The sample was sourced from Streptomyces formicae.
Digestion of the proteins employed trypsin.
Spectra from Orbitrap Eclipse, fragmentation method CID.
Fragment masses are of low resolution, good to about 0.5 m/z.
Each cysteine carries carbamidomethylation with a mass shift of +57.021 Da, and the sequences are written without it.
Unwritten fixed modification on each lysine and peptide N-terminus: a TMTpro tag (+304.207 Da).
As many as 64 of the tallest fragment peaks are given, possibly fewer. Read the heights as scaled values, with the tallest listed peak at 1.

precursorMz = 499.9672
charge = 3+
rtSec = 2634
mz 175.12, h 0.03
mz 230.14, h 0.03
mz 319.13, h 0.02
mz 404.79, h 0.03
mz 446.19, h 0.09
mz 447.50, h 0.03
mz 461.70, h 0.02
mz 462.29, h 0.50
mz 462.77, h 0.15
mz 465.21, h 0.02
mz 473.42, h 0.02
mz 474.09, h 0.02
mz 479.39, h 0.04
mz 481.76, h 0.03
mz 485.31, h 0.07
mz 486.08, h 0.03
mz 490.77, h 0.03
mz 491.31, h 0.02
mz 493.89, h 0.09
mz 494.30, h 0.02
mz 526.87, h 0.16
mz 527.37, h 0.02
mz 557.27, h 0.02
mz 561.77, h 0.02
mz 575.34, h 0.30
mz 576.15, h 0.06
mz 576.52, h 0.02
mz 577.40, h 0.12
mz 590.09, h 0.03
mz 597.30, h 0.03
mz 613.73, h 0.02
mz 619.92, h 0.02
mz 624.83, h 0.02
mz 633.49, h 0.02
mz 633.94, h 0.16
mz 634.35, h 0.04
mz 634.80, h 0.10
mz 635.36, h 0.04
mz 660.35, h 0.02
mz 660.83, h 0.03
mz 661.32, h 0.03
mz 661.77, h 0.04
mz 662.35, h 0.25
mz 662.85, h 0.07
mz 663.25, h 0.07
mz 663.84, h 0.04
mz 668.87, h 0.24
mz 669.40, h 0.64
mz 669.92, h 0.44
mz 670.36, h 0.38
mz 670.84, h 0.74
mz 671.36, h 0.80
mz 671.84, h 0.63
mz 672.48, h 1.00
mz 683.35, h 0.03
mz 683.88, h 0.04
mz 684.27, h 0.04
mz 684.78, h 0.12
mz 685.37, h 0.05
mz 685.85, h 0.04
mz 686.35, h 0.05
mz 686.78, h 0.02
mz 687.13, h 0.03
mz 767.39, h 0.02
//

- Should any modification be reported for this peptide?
  No.

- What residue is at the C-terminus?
  R (arginine).

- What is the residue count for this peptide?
  8 residues.

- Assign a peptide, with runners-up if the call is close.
  AKDETLGR [very strong]

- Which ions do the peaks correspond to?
  175.12 (y1); 446.19 (y4); 462.29 (b3²⁺); 493.89 (parent-H2O³⁺); 526.87 (b4²⁺); 575.34 (y5); 576.15 (y5 isotope); 577.40 (b5²⁺); 633.94 (b6²⁺); 662.35 (b7²⁺)

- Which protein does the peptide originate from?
  non-specific serine/threonine protein kinase (KY5_4862, A0A291QDJ8), residues 40 to 47.

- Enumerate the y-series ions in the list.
  y1, y4 and y5.